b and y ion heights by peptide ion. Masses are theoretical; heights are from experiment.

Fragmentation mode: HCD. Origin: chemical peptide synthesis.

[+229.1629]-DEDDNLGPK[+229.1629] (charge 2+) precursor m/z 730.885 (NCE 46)
(345.197,61) "b1"
(376.276,30) "y1"
(473.328,51) "y2"
(474.240,22) "b2"
(530.350,48) "y3"
(589.267,52) "b3"
(643.434,10) "y4"
(704.294,100) "b4"
(757.477,7) "y5"
(818.337,60) "b5"
(872.504,3) "y6"
(931.421,10) "b6"
(988.442,7) "b7"

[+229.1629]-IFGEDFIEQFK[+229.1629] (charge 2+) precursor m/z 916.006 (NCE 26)
(343.254,100) "b1"
(376.276,49) "y1"
(490.323,38) "b2"
(523.344,32) "y2"
(547.344,9) "b3"
(651.403,42) "y3"
(676.387,24) "b4"
(744.882,7) "y10^2"
(780.445,32) "y4"
(791.414,81) "b5"
(893.529,15) "y5"
(938.482,13) "b6"
(1040.598,49) "y6"
(1051.566,18) "b7"
(1155.625,13) "y7"
(1180.609,18) "b8"
(1308.667,10) "b9"
(1341.689,15) "y9"
(1455.736,8) "b10"
(1488.757,31) "y10"

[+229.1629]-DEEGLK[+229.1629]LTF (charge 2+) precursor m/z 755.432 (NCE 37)
(166.086,3) "y1"
(267.134,3) "y2"
(345.197,52) "b1"
(474.240,40) "b2"
(565.827,100) "b6^2"
(603.282,49) "b3"
(622.369,57) "b7^2"
(660.304,47) "b4"
(672.892,36) "b8^2"
(737.476,30) "y4"
(773.388,52) "b5"
(850.560,6) "y5"
(907.581,28) "y6"
(1036.624,17) "y7"
(1130.646,3) "b6"
(1165.667,19) "y8"

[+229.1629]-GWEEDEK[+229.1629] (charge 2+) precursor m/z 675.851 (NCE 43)
(287.192,99) "b1"
(376.276,72) "y1"
(473.271,43) "b2"
(505.318,100) "y2"
(602.314,48) "b3"
(620.345,27) "y3"
(731.356,27) "b4"
(749.388,25) "y4"
(846.383,65) "b5"
(878.430,16) "y5"
(975.426,13) "b6"
(1064.510,6) "y6"

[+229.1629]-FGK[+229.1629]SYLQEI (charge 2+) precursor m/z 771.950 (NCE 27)
(132.102,1) "y1"
(377.239,7) "b1"
(389.203,4) "y3"
(434.260,1) "b2"
(439.779,3) "b4^2"
(521.310,12) "b5^2"
(577.852,26) "b6^2"
(641.882,60) "b7^2"
(706.403,100) "b8^2"
(791.518,2) "b3"
(878.550,1) "b4"
(1041.613,2) "b5"
(1154.697,3) "b6"
(1166.662,5) "y8"
(1282.756,1) "b7"

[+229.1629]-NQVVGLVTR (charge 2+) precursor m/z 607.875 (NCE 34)
(175.119,100) "y1"
(276.167,14) "y2"
(344.213,51) "b1"
(375.235,8) "y3"
(472.272,50) "b2"
(488.319,4) "y4"
(545.341,26) "y5"
(571.340,58) "b3"
(644.409,37) "y6"
(670.409,38) "b4"
(727.430,66) "b5"
(743.477,23) "y7"
(840.514,58) "b6"
(871.536,23) "y8"
(939.582,27) "b7"
(1040.630,18) "b8"

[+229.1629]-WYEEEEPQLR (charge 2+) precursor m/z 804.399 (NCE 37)
(175.119,48) "y1"
(288.203,8) "y2"
(416.250,37) "b1"
(513.314,100) "y4"
(579.313,20) "b2"
(642.357,22) "y5"
(708.355,26) "b3"
(771.400,15) "y6"
(837.398,34) "b4"
(900.442,18) "y7"
(966.441,41) "b5"
(1029.485,12) "y8"
(1095.483,46) "b6"
(1192.548,35) "y9"
(1320.595,5) "b8"

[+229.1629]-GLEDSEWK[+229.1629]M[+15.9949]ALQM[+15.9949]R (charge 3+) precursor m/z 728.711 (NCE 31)
(175.119,27) "y1"
(529.318,18) "b3"
(644.345,100) "b4"
(662.857,9) "y8^2"
(702.382,82) "b8^2"
(731.377,9) "b5"
(770.894,36) "y10^2"
(775.900,9) "b9^2"
(811.418,18) "b10^2"
(860.420,36) "b6"
(867.960,27) "b11^2"
(931.990,18) "b12^2"
(1005.507,9) "b13^2"

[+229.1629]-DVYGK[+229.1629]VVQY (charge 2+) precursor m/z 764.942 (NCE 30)
(310.140,5) "y2"
(345.197,38) "b1"
(409.208,1) "y3"
(444.266,22) "b2"
(511.308,27) "b5^2"
(560.842,57) "b6^2"
(607.329,12) "b3"
(610.376,100) "b7^2"
(664.350,3) "b4"
(674.405,96) "b8^2"
(922.556,8) "y6"
(1021.608,3) "b5"
(1085.619,9) "y7"
(1120.677,3) "b6"
(1184.688,7) "y8"
(1219.745,3) "b7"

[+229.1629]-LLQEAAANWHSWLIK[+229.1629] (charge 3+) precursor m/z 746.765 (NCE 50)
(343.254,78) "b1"
(376.276,65) "y1"
(456.338,67) "b2"
(489.360,36) "y2"
(584.397,64) "b3"
(602.444,19) "y3"
(713.440,100) "b4"
(784.477,63) "b5"
(788.523,6) "y4"
(855.514,46) "b6"
(875.555,6) "y5"
(926.551,19) "b7"
(1040.594,15) "b8"

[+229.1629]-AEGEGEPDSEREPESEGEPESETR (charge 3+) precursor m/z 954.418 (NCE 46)
(175.119,72) "y1"
(276.167,100) "y2"
(301.207,47) "b1"
(405.209,6) "y3"
(430.250,45) "b2"
(487.271,22) "b3"
(492.241,45) "y4"
(517.225,3) "y9^2"
(616.314,47) "b4"
(621.284,5) "y5"
(673.335,51) "b5"
(693.820,7) "b11^2"
(718.337,73) "y6"
(802.378,72) "b6"
(816.361,5) "y14^2"
(847.379,4) "y7"
(871.389,3) "b14^2"
(899.431,3) "b7"
(904.401,25) "y8"
(924.398,9) "y16^2"
(979.427,5) "b16^2"
(1007.937,4) "b17^2"
(1014.458,22) "b8"
(1030.438,2) "y18^2"
(1033.443,6) "y9"
(1072.459,4) "b18^2"
(1101.490,4) "b9"
(1120.475,16) "y10"
(1123.470,2) "y20^2"
(1216.502,2) "y22^2"
(1230.532,5) "b10"
(1249.518,5) "y11"
(1346.571,22) "y12"
(1475.613,2) "y13"